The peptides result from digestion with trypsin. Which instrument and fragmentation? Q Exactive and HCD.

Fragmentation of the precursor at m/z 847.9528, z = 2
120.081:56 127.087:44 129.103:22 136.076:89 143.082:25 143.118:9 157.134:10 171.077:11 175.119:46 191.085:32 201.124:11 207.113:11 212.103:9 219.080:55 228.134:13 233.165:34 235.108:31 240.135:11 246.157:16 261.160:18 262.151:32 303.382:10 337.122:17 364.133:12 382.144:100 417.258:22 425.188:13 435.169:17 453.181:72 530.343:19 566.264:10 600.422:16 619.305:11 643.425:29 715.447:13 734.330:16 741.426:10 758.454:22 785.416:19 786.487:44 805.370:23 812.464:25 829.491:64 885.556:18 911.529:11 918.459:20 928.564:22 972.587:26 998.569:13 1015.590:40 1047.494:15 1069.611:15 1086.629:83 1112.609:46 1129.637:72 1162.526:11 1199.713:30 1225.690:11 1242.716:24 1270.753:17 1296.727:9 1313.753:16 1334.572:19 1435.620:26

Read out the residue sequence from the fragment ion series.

The precursor ion at m/z 847.9528 carries charge 2+, so its neutral mass is 1693.891 Da.

y fragments, read from the C-terminus, starting with one water and one proton (19.018):
y1 175.119: +156.101 = R
y2 246.157: +71.038 = A
y3 417.258: +171.101 = K(+43.01)
y4 530.343: +113.085 = L/I
y5 643.425: +113.082 = L/I
y6 758.454: +115.029 = D
y7 829.491: +71.037 = A
y8 928.564: +99.073 = V
y9 1015.590: +87.026 = S
y10 1129.637: +114.047 = N
y11 1242.716: +113.079 = L/I
y12 1313.753: +71.037 = A
Remaining mass between the last y ion and MH+: 381.15 = a stretch that the mass alone does not identify

For the b series, read from the N-terminus and start from a proton (1.007):
b2 219.080: +218.073 = a gap (could be A + M(+15.99), or M + S, in either order)
b3 382.144: +163.064 = Y
b4 453.181: +71.037 = A
b5 566.264: +113.083 = L/I

These singly charged ions give only part of the sequence: [218.073]YALNSVADLLK[+43.0058]AR. L is written for L/I.

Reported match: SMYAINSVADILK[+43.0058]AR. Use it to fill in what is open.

218.073 = SM (calculated 218.073)
The whole peptide comes to 1693.882 Da, against 1693.891 measured.

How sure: strong, 90%
Peak labels: b3 382.14, immonium Y 136.08, b4 453.18, y10 1129.64, y7 829.49, b2 219.08, y10-NH3 1112.61, y1 175.12, y9 1015.59, a2 191.09, YA internal 235.11, y5 643.43, y7-NH3 812.46, y11 1242.72, y6 758.45, y3 417.26, y8 928.56, y4 530.34, b4-H2O 435.17, y2 246.16, y12 1313.75, a4 425.19, y9-NH3 998.57, IN internal 228.13, b3-H2O 364.13, y11-NH3 1225.69, YA-CO internal 207.11, y8-NH3 911.53, y6-NH3 741.43, b5 566.26, y12-NH3 1296.73